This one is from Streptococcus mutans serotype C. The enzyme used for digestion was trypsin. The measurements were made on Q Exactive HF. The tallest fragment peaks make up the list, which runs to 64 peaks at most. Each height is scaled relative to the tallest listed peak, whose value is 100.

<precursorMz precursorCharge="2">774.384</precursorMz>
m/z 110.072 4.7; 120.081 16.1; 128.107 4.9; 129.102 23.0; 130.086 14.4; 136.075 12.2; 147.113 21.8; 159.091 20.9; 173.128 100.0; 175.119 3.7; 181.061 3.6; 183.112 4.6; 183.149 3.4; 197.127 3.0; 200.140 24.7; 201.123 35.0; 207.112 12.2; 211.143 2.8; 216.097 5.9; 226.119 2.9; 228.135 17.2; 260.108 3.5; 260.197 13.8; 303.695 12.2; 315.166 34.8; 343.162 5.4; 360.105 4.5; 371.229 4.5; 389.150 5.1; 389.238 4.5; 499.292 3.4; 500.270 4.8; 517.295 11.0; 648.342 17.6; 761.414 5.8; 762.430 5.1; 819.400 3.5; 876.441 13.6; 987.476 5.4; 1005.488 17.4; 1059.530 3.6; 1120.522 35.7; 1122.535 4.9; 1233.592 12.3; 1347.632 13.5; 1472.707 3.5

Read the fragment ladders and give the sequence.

The precursor m/z of 774.384 at charge 2+ translates to a neutral mass of 1546.753 Da.

The y-ion series, read from the C-terminus, with a start of 19.018 (water plus a proton):
y1 147.113: +128.095 = K
y2 260.197: +113.084 = L/I
y3 389.238: +129.041 = E
y4 517.295: +128.057 = Q
y5 648.342: +131.047 = M
y6 761.414: +113.072 = L/I
y7 876.441: +115.027 = D
y8 1005.488: +129.047 = E
y9 1120.522: +115.034 = D
y10 1233.592: +113.070 = L/I
y11 1347.632: +114.040 = N
Between the last y ion and the whole peptide (MH+): 200.13 = a gap that could be L/I + S, or T + V

b ladder, starting at 1.007 for a proton, read from the N-terminus:
b2 201.123: +200.116 = a gap that could be L/I + S, or T + V
b3 315.166: +114.043 = N

What the steps support is (200.116 Da)NLDEDLMQELK; they leave the rest open. L stands for leucine or isoleucine, which have the same mass.

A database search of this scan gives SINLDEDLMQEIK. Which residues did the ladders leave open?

- SI: calculated 200.116, observed 200.116
Total: 1546.755 Da calculated, 1546.753 Da from the precursor.

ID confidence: 0.99
Labelled peaks: 129.102 (y1-H2O), 130.086 (y1-NH3), 147.113 (y1), 173.128 (a2), 183.112 (b2-H2O), 200.140 (int. IN-CO), 201.123 (b2), 228.135 (int. IN), 260.197 (y2), 315.166 (b3), 343.162 (int. NLD), 360.105 (int. DED), 371.229 (y3-H2O), 389.150 (int. MQE), 389.238 (y3), 499.292 (y4-H2O), 500.270 (y4-NH3), 517.295 (y4), 648.342 (y5), 761.414 (y6), 876.441 (y7), 987.476 (y8-H2O), 1005.488 (y8), 1120.522 (y9), 1233.592 (y10), 1347.632 (y11)